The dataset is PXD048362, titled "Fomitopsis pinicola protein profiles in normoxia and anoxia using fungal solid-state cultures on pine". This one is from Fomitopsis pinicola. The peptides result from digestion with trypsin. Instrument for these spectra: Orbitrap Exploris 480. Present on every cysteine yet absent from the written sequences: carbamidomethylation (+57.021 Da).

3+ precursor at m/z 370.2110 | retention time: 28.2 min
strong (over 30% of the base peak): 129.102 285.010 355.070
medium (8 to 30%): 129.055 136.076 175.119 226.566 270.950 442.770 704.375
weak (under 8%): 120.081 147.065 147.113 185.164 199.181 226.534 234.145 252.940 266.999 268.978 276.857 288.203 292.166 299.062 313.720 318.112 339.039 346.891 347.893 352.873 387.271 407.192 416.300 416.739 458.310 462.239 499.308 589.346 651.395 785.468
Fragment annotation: y1 = 175.119, y2 = 288.203, y3 = 387.271, y4 = 458.310, y5 = 589.346, y6 = 704.375, y7²⁺ = 416.739, immonium Y = 136.076
What it could be:
* IYKDMAVIR 99%
PTMs: none | Formula: C50H85N13O13S | Monoisotopic mass: 1107.6111 Da | Cleavages seen: 7 of 8 | Source protein: Pyruvate dehydrogenase E1 component subunit alpha (FOMPIDRAFT_1032244, S8E0E0) | Measured neutral mass: 1107.611 Da | Order taken from the database: I1-Y2